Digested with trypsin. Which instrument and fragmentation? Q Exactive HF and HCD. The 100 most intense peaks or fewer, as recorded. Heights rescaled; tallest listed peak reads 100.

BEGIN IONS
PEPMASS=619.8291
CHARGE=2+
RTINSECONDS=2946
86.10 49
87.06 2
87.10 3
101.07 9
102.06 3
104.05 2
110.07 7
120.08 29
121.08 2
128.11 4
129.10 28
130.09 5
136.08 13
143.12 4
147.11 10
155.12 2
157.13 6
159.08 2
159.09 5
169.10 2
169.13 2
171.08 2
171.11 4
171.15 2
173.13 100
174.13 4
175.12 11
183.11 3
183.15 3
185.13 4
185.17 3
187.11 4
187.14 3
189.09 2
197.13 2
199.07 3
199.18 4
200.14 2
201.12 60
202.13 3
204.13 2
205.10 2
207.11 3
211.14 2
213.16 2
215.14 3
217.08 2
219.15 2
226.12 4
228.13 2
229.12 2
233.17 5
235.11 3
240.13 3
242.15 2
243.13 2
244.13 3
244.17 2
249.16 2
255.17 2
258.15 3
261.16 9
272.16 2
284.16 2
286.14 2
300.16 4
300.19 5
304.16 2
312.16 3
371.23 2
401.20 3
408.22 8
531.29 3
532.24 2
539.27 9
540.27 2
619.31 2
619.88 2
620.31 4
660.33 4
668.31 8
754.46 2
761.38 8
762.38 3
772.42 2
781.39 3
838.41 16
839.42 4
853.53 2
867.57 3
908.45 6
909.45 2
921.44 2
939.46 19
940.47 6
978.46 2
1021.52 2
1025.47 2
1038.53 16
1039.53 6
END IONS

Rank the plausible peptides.
TVVTGIEMFNK, probability 99%

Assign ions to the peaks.
- a2, 173.13
- b2, 201.12
- Imm-L/I, 86.10
- Imm-F, 120.08
- y1-H2O, 129.10
- y8, 939.46
- y9, 1038.53
- y7, 838.41
- y1, 147.11
- y2, 261.16
- y4, 539.27
- y3, 408.22
- y5, 668.31
- y8 13C, 940.47
- y9 13C, 1039.53
- y1-NH3, 130.09
- b3, 300.19
- int GI-CO, 143.12
- y7 13C, 839.42
- int GIE, 300.16
- a2 13C, 174.13
- int GI, 171.11
- Imm-E, 102.06
- int VTG-H2O, 240.13
- int IE-CO, 215.14
- Imm-L/I 13C, 87.10
- b2-H2O, 183.11
- int TGIE, 401.20
- b2 13C, 202.13
- int VTG, 258.15
- y6, 781.39
- y2-NH3, 244.13
- int VTGI, 371.23
- int TGI, 272.16
- Imm-N, 87.06
- Imm-M, 104.05
- y8-H2O, 921.44
- int IE, 243.13
- Imm-F 13C, 121.08
- y4 13C, 540.27
- int TG, 159.08

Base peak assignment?
That's a2 at m/z 173.13, in other words the first 2 residues (TV), charge 1+, minus CO.

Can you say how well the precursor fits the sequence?
theoretical_mz=619.8261; error=+4.8 ppm.

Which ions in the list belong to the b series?
b2 and b3.

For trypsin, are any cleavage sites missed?
No missed cleavages.